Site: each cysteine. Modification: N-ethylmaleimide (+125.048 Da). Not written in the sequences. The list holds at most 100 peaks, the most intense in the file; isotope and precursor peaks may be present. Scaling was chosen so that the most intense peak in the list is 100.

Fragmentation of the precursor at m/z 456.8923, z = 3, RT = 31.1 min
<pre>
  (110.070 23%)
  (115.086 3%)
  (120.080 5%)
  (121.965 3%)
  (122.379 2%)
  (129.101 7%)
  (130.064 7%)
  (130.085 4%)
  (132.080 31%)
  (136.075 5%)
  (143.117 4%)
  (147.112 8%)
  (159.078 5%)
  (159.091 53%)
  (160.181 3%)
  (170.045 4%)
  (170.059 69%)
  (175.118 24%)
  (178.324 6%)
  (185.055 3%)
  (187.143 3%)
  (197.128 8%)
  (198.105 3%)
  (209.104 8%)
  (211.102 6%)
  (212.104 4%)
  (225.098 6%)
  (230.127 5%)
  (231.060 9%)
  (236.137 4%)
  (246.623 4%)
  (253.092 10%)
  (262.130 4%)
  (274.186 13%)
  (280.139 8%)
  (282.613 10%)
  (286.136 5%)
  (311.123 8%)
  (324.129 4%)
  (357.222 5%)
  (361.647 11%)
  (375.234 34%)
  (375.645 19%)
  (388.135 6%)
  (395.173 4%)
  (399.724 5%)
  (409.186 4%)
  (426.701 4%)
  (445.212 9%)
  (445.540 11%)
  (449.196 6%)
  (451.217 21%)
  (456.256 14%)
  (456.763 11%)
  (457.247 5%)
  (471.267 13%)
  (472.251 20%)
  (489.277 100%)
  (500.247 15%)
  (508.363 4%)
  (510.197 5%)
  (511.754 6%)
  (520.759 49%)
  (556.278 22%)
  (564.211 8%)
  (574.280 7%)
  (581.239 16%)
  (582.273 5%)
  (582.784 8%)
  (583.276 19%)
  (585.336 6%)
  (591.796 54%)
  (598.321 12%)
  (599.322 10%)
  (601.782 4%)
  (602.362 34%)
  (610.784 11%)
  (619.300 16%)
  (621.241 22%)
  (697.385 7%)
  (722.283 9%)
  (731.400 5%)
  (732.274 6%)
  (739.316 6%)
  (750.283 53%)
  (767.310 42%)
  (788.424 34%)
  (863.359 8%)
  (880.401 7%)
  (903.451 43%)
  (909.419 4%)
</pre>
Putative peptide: WAAHN[+0.9840]GEINTVR (99%)
Modified residues: deamidation on N5
Molecular formula: C59H89N19O19
Intensity explained: 63%
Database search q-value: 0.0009
Peak annotations:
| m/z | ion |
|---|---|
| 175.118 | y1 |
| 274.186 | y2 |
| 375.234 | y3 |
| 489.277 | y4 |
| 602.362 | y5 |
| 731.400 | y6 |
| 788.424 | y7 |
| 903.451 | y8 |
| 520.759 | y9 2+ |
| 556.278 | y10 2+ |
| 591.796 | y11 2+ |
| 767.310 | b7 |
| 880.401 | b8 |
| 357.222 | y3-H2O |
| 471.267 | y4-H2O |
| 472.251 | y4-NH3 |
| 236.137 | y4-H2O 2+ |
| 585.336 | y5-NH3 |
| 511.754 | y9-H2O 2+ |
| 582.784 | y11-H2O 2+ |
| 282.613 | b5-NH3 2+ |
| 621.241 | b6-NH3 |
| 311.123 | b6-NH3 2+ |
| 750.283 | b7-NH3 |
| 375.645 | b7-NH3 2+ |
| 863.359 | b8-NH3 |
| 230.127 | a2 |
| 739.316 | a7 |
| 451.217 | prec-NH3 3+ |
| 209.104 | int AH |
| 225.098 | int HN[+0.9840]-CO |
| 253.092 | int HN[+0.9840] |
| 280.139 | int AAH |
| 324.129 | int AHN[+0.9840] |
| 110.070 | imm H |
| 159.091 | imm W |

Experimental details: Species listed for the study: Yarrowia lipolytica and Rhodotorula toruloides. Sample details: strain: IFO0880; material: cells; method: label-free data-dependent acquisition, Orbitrap Fusion Lumos. The proteins were cleaved with trypsin. Fragmentation was done with HCD.